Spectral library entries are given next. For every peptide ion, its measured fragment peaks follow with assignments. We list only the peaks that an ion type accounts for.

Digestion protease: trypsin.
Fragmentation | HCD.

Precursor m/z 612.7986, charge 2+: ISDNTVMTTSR
104.052=35 <immonium M>
158.092=40 <y1-NH3>
173.129=351 <a2>
175.119=229 <y1>
183.113=81 <b2-H2O>
198.087=40 <internal NT-H2O>
201.124=255 <b2>
202.082=39 <internal DN-CO>
203.067=68 <internal SD>
216.098=58 <internal NT>
230.077=55 <internal DN>
233.095=50 <internal MT>
245.124=35 <y2-NH3>
262.151=56 <y2>
298.140=74 <b3-H2O>
313.114=75 <internal DNT-H2O>
316.151=50 <b3>
317.109=53 <internal SDN>
331.125=45 <internal DNT>
363.200=98 <y3>
412.183=38 <b4-H2O>
418.158=73 <internal SDNT>
430.194=46 <b4>
446.223=42 <y8-H2O++>
464.247=282 <y4>
577.277=51 <y5-H2O>
578.264=37 <y5-NH3>
595.287=999 <y5>
694.356=712 <y6>
777.393=59 <y7-H2O>
795.404=418 <y7>
891.436=58 <y8-H2O>
892.421=98 <y8-NH3>
909.447=363 <y8>
1006.464=126 <y9-H2O>
1007.448=124 <y9-NH3>
1024.474=611 <y9>
1093.496=146 <y10-H2O>
1094.479=236 <y10-NH3>
1111.506=927 <y10>
Conf.: 0.99

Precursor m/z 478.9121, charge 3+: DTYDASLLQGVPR
101.071=200 <immonium Q>
136.076=695 <immonium Y>
158.093=51 <y1-NH3>
175.120=178 <y1>
189.087=248 <a2>
217.082=164 <b2>
255.145=999 <y2-NH3>
272.173=198 <y2>
354.217=51 <y3-NH3>
362.135=91 <b3-H2O>
380.146=73 <b3>
428.261=627 <y4>
477.161=54 <b4-H2O>
539.294=241 <y5-NH3>
548.197=50 <b5-H2O>
556.316=538 <y5>
635.232=69 <b6-H2O>
669.406=144 <y6>
782.492=49 <y7>
940.564=57 <y9>
1055.590=58 <y10>
Conf.: 0.99

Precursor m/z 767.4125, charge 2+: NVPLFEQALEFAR
101.071=65 <immonium Q>
102.055=56 <immonium E>
120.081=146 <immonium F>
157.134=19 <internal AL-CO>
169.134=18 <internal VP-CO>
175.119=106 <y1>
183.149=624 <internal PL-CO>
185.128=20 <internal AL>
186.124=735 <a2>
197.128=31 <internal VP>
211.144=436 <internal PL>
214.119=124 <b2>
233.165=31 <internal LF-CO>
246.156=33 <y2>
249.123=30 <internal FE-CO>
261.160=27 <internal LF>
277.119=45 <internal FE>
311.171=53 <b3>
358.213=103 <internal PLF>
390.202=23 <internal LFE>
393.225=106 <y3>
405.177=26 <internal FEQ>
476.214=22 <internal FEQA>
487.255=88 <internal PLFE>
522.267=104 <y4>
615.315=51 <internal PLFEQ>
635.351=141 <y5>
660.852=231 <y11++>
686.354=48 <internal PLFEQA>
706.389=279 <y6>
816.434=24 <y7-H2O>
817.423=63 <y7-NH3>
834.447=334 <y7>
945.483=48 <y8-H2O>
963.490=472 <y8>
1093.532=42 <y9-NH3>
1110.558=941 <y9>
1223.643=280 <y10>
1303.666=17 <y11-NH3>
1320.695=999 <y11>
Conf.: 0.90

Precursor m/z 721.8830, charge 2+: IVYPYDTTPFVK
120.081=127 <immonium F>
129.102=157 <y1-H2O>
130.086=100 <y1-NH3>
136.076=999 <immonium Y>
147.113=153 <y1>
171.113=22 <internal TP-CO>
185.165=527 <a2>
199.108=15 <internal TP>
213.160=416 <b2>
217.135=46 <internal PF-CO>
233.129=235 <internal YP-CO>
245.129=74 <internal PF>
246.182=75 <y2>
261.124=123 <internal YP>
344.197=55 <internal PFV>
376.151=102 <internal PYD>
477.198=28 <internal PYDT>
490.303=380 <y4>
525.267=17 <y9-H2O++>
534.275=276 <y9++>
539.213=15 <internal YPYD>
578.246=53 <internal PYDTT>
591.351=54 <y5>
615.806=60 <y10++>
692.399=106 <y6>
807.426=237 <y7>
952.487=17 <y8-H2O>
970.489=262 <y8>
1049.539=24 <y9-H2O>
1067.542=401 <y9>
1230.606=131 <y10>
Conf.: 0.99

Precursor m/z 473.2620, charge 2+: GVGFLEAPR
102.055=22 <immonium E>
120.081=310 <immonium F>
129.102=999 <a2>
157.098=241 <b2>
158.093=13 <y1-NH3>
169.097=14 <internal AP>
175.119=104 <y1>
177.102=231 <internal GF-CO>
205.098=75 <internal GF>
214.119=128 <b3>
215.139=18 <internal LE-CO>
233.165=39 <internal FL-CO>
243.134=32 <internal LE>
255.146=189 <y2-NH3>
261.159=11 <internal FL>
272.172=95 <y2>
318.181=38 <internal GFL>
325.196=10 <y3-H2O>
326.182=43 <y3-NH3>
333.193=65 <a4>
343.209=288 <y3>
361.187=18 <b4>
454.241=45 <y4-H2O>
464.257=85 <precursor-H2O++>
567.330=12 <y5-H2O>
585.337=565 <y5>
732.405=116 <y6>
789.426=876 <y7>
Conf.: 0.99